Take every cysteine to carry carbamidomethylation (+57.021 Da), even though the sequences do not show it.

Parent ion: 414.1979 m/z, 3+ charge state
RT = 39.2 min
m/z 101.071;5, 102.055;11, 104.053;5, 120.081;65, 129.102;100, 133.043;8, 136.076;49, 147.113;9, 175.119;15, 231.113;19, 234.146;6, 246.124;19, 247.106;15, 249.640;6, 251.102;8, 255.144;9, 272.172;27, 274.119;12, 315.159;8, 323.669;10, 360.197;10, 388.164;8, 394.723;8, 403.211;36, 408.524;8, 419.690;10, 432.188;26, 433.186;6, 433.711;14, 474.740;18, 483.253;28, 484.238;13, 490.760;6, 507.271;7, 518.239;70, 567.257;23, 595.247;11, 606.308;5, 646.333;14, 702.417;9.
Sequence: QYT[Dehydrated]GYKDMPR
Probability correct: 50%
Could also be: none found
Observed mass: 1239.572 Da
Peak identities: 518.239 (y4), 136.076 (immonium Y), 403.211 (y3), 272.172 (y2), 432.188 (b4), 567.257 (a5), 247.106 (int YT[Dehydrated]), 175.119 (y1), 646.333 (y5), 433.711 (y7 2+), 274.119 (b2-H2O), 595.247 (b5), 419.690 (b7 2+), 323.669 (y5 2+), 255.144 (y2-NH3), 408.524 (p-NH3 3+), 315.159 (y5-NH3 2+), 101.071 (a1), 104.053 (immonium M)

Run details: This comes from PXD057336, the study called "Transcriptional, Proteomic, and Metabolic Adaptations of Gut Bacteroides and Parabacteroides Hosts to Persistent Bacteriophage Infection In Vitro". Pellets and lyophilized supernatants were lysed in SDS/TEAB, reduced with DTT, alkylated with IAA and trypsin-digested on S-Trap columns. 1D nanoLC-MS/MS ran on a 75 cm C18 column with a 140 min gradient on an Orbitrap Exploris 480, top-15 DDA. Peptides were produced with trypsin as the protease. Measured on Orbitrap Exploris 480 (HCD).